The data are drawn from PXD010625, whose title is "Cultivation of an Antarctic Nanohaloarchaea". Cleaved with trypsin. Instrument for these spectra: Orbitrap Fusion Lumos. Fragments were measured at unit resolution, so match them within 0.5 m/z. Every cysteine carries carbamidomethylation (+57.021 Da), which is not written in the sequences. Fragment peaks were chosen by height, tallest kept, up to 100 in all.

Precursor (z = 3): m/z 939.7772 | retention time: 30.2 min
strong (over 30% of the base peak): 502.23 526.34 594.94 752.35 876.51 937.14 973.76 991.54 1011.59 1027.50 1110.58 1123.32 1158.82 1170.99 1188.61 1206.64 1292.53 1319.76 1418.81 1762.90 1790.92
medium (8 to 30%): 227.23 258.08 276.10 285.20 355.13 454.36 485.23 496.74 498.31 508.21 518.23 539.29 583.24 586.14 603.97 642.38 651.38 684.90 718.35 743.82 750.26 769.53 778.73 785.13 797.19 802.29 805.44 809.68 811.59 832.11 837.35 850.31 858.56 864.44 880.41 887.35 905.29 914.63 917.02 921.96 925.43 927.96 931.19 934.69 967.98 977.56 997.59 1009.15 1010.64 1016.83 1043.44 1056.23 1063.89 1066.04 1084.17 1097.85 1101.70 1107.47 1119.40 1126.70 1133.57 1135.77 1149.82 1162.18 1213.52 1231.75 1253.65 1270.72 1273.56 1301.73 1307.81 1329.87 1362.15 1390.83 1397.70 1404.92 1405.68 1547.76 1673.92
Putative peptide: DLREQYADQSLVEGSVPKNDAPEQE (secure, 99%)
PTMs: none; Molecular formula: C118H185N33O47; Intensity explained: 39%; Bond coverage: 16 of 24; Stretches of unproven order: D1-Q5, P17-K18, N19-D20, P22-E23, Q24-E25
Assigned peaks:
* 276.10 = y2
* 485.23 = y4-NH3
* 502.23 = y4
* 603.97 = b10(2+)
* 642.38 = b5
* 750.26 = y14(2+)
* 802.29 = y7
* 805.44 = b6
* 850.31 = y16(2+)
* 876.51 = b7
* 991.54 = b8
* 1027.50 = y9
* 1123.32 = b20(2+)
* 1126.70 = y10
* 1149.82 = b21-H2O(2+)
* 1158.82 = b21(2+)
* 1188.61 = b10-H2O
* 1206.64 = b10
* 1213.52 = y11
* 1253.65 = y12-NH3
* 1270.72 = y12
* 1301.73 = b11-H2O
* 1319.76 = b11
* 1418.81 = b12
* 1547.76 = b13
* 1790.92 = b16